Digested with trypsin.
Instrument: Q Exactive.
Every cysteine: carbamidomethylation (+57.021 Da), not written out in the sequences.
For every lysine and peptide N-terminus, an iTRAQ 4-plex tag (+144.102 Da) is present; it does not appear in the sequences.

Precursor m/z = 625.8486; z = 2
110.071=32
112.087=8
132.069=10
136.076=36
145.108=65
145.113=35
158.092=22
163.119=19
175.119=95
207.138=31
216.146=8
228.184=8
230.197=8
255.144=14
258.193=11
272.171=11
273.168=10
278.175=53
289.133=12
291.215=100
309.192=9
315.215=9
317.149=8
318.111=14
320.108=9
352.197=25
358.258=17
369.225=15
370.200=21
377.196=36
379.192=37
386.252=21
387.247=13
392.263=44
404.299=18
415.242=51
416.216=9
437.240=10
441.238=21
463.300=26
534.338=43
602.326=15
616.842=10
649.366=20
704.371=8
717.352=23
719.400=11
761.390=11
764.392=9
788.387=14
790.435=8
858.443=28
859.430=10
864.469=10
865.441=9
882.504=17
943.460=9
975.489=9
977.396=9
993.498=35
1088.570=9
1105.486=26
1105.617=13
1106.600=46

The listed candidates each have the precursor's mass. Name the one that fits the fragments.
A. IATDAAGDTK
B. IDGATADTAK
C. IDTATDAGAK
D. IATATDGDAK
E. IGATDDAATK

IGATDDAATK (E). Totals of matched b and y ions: 5 for A, 7 for B, 4 for C, 3 for D and 15 for E.

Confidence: 90%
Marked peaks: 145.108 = cleaved tag, 230.197 = a1, 258.193 = b1, 291.215 = y1, 315.215 = b2, 358.258 = a3, 386.252 = b3, 392.263 = y2, 463.300 = y3, 534.338 = y4, 602.326 = b5, 616.842 = parent-H2O²⁺, 649.366 = y5, 717.352 = b6, 764.392 = y6, 788.387 = b7, 859.430 = b8, 865.441 = y7, 975.489 = y9-H2O, 993.498 = y9